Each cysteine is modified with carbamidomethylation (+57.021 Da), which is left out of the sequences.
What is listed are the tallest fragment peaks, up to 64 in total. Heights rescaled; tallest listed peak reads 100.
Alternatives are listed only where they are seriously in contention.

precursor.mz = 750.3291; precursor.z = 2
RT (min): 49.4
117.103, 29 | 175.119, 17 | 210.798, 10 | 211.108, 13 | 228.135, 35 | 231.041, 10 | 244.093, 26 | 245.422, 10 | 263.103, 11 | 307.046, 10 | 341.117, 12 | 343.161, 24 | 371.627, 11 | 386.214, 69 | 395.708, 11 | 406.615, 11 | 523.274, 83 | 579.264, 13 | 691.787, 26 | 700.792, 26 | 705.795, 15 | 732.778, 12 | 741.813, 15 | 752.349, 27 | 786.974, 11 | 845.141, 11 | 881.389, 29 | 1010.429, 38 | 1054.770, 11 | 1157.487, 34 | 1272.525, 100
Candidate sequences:
- VQDFEENDHPNR: 99%
Formula: C62H90N20O24 | Theoretical neutral mass: 1498.6437 Da | Precursor mass error: -0.0 ppm | Matched intensity: 75% | Bond coverage: 9 of 11 | Organism: Saccharomyces cerevisiae | Order not fixed by the main ion series: N7-D8, P10-N11
Matched peaks: 175.12 -> y1, 386.21 -> y3, 523.27 -> y4, 752.35 -> y6, 881.39 -> y7, 1010.43 -> y8, 1157.49 -> y9, 1272.53 -> y10, 700.79 -> y11(2+), 228.14 -> b2, 343.16 -> b3, 691.79 -> y11-18(2+), 211.11 -> b2-17, 741.81 -> parent-17(2+), 244.09 -> int. QD, 263.10 -> int. DF

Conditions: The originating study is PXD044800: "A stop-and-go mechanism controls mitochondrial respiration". Sample: Saccharomyces cerevisiae. Sample conditions: material: mitochondria. The digest was prepared with trypsin. Acquired on Orbitrap Exploris 480.